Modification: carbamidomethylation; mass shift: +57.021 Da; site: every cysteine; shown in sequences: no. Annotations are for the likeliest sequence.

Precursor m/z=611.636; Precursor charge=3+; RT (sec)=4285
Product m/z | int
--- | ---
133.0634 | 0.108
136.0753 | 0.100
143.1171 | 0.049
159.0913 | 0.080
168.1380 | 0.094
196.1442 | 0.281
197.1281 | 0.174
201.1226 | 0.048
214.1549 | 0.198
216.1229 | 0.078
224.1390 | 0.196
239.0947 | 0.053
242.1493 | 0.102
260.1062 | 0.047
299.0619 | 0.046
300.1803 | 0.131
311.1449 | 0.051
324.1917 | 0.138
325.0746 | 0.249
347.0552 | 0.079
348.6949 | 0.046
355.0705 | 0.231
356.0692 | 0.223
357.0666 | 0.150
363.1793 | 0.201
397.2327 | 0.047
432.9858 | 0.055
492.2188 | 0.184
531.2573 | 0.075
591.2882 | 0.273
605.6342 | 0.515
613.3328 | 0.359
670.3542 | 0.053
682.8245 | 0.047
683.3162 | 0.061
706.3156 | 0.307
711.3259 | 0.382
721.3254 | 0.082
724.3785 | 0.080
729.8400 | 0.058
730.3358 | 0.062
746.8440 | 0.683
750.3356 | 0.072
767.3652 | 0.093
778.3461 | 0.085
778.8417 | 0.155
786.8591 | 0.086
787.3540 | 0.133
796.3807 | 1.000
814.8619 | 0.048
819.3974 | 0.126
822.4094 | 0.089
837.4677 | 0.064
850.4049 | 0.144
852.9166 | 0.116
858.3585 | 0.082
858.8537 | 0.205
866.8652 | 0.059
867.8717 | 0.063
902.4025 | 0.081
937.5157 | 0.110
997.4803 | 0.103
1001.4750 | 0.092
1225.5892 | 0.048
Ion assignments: nothing assigned
Match: no confident match
Observed mass: 1831.886 Da

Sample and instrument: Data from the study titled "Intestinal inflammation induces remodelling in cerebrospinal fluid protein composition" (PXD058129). Species of origin: Mus musculus. Mice with colitis induced by dextran sodium sulfate were compared with control mice to test how peripheral intestinal inflammation changes cerebrospinal fluid protein composition. Label-free proteomics was run on single-animal CSF samples. CSF (20 µL) enriched with PreOmics ENRICH-iST kit, trypsin digestion, desalting; EASY-nLC 1000 C18 column, 100 min gradient, Q Exactive data-dependent acquisition, label-free. Sample details: material: cerebrospinal fluid; extract: ENRICH-iST bead enrichment. The proteins underwent trypsin digestion. The data come from Q Exactive.